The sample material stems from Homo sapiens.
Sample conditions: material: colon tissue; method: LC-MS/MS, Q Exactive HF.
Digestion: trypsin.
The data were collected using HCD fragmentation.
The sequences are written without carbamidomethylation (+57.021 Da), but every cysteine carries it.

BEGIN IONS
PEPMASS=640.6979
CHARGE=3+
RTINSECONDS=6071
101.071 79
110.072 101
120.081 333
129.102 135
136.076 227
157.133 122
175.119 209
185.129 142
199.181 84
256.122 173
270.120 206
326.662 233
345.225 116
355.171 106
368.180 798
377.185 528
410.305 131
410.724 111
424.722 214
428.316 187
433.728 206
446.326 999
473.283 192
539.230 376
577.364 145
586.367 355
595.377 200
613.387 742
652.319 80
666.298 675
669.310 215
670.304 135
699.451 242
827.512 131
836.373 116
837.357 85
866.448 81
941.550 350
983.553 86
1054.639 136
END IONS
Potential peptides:
* (+43.01)-RDSHLTLLNQLLQGLR - 99%
Modified residues: carbamylation on the N-terminus | Monoisotopic mass: 1919.0701 Da | Error: +0.9 ppm | Protein match: Large ribosomal subunit protein bL17m (MRPL17, Q9NRX2) | Residues: 138-153 | Protein's organism: Homo sapiens | Precursor neutral mass: 1919.072 Da | Order taken from the database: R1-H4, G14-L15
Assignments:
| m/z | ion |
|---|---|
| 175.12 | y1 |
| 345.23 | y3 |
| 473.28 | y4 |
| 586.37 | y5 |
| 699.45 | y6 |
| 827.51 | y7 |
| 941.55 | y8 |
| 1054.64 | y9 |
| 539.23 | b4 |
| 270.12 | b4++ |
| 652.32 | b5 |
| 326.66 | b5++ |
| 377.19 | b6++ |
| 866.45 | b7 |
| 433.73 | b7++ |
| 368.18 | b6-H2O++ |
| 424.72 | b7-H2O++ |
| 101.07 | imm. Q |
| 110.07 | imm. H |